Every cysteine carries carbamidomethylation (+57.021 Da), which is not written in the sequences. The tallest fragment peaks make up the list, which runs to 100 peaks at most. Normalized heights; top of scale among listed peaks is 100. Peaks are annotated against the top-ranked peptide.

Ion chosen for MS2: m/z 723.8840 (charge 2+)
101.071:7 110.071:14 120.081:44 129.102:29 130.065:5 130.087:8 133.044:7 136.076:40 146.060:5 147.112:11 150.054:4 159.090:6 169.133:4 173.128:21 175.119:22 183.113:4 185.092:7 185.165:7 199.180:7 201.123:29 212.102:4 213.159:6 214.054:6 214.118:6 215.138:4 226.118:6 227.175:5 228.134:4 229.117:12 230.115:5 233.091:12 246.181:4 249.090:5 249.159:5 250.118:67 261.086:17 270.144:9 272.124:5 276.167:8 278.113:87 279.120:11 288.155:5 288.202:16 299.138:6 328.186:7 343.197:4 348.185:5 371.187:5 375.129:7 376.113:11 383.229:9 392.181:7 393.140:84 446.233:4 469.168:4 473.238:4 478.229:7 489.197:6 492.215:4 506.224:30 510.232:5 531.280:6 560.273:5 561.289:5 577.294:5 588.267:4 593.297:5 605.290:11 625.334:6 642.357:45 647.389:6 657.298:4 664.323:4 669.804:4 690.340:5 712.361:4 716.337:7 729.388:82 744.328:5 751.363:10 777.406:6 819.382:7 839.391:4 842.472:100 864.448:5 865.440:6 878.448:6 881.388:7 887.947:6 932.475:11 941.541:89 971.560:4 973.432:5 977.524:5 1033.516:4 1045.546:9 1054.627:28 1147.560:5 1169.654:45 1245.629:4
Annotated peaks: 175.119: y1, 288.202: y2, 642.357: y5, 729.388: y6, 842.472: y7, 941.541: y8, 1054.627: y9, 1169.654: y10, 278.113: b2, 393.140: b3, 506.224: b4, 605.290: b5, 625.334: y5-NH3, 712.361: y6-NH3, 261.086: b2-NH3, 375.129: b3-H2O, 376.113: b3-NH3, 489.197: b4-NH3, 588.267: b5-NH3, 250.118: a2, 478.229: a4, 577.294: a5, 173.128: internal LS-CO, 183.113: internal LS-H2O, 185.092: internal SP, 185.165: internal IV-CO, 201.123: internal LS, 213.159: internal IV, 226.118: internal PQ, 229.117: internal DI, 328.186: internal DIV, 392.181: internal YDI, 101.071: imm Q, 136.076: imm Y
Likeliest peptide: NYDIVLSPQEIR
Conf.: very strong, 99%
Mods: none
Error: +1.4 ppm
Cleavages seen: 8 of 11
From protein: Fatty acid synthase (100121447, A0A7M7GC03)
Residues: 2071-2082
Species: Nasonia vitripennis
Neutral mass: 1445.753 Da

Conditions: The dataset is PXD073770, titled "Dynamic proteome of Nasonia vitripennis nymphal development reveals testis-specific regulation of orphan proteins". The sample was sourced from Nasonia vitripennis. Proteins were cut into peptides with trypsin. Instrument for these spectra: Q Exactive HF.